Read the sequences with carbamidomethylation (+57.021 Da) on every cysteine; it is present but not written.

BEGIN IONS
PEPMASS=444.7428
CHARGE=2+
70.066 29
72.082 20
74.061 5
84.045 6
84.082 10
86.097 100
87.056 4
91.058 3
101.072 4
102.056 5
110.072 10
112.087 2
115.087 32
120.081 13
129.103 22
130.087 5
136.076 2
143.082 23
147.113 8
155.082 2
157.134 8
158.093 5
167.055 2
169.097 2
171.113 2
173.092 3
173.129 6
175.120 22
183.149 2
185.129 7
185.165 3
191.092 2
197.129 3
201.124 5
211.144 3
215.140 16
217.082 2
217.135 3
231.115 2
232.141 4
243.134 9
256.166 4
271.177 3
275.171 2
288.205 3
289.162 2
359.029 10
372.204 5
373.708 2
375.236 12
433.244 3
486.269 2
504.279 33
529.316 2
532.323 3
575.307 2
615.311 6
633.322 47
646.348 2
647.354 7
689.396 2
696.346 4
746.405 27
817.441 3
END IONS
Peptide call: AALEESIR
Est. probability: 99%
Chemical formula: C37H65N11O14
Monoisotopic mass: 887.4712 Da
Error: -0.2 ppm
Intensity explained: 65%
Taxon: Streptomyces rimosus
Matched peaks: 175.120 y1 +R, 288.205 y2 +I, 375.236 y3 +S, 504.279 y4 +E, 633.322 y5 +E, 746.405 y6 +L, 373.708 y6^2+, 817.441 y7 +A, 143.082 b2 +AA, 256.166 b3 +L, 158.093 y1-NH3, 271.177 y2-NH3, 486.269 y4-H2O, 615.311 y5-H2O, 115.087 a2, 157.134 AL-CO internal, 173.129 SI-CO internal, 185.129 AL internal, 201.124 SI internal, 215.140 LE-CO internal, 217.082 ES internal, 243.134 LE internal, 84.045 Imm-E-H2O, 86.097 Imm-L/I, 102.056 Imm-E, 112.087 Imm-R-NH3

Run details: Taxonomy: Streptomyces rimosus subsp. rimosus. Sample conditions: material: cells. Digestion of the proteins employed trypsin. Instrument of acquisition: Q Exactive HF. Fragment peaks have been charge-reduced to 1+ wherever their charge could be determined.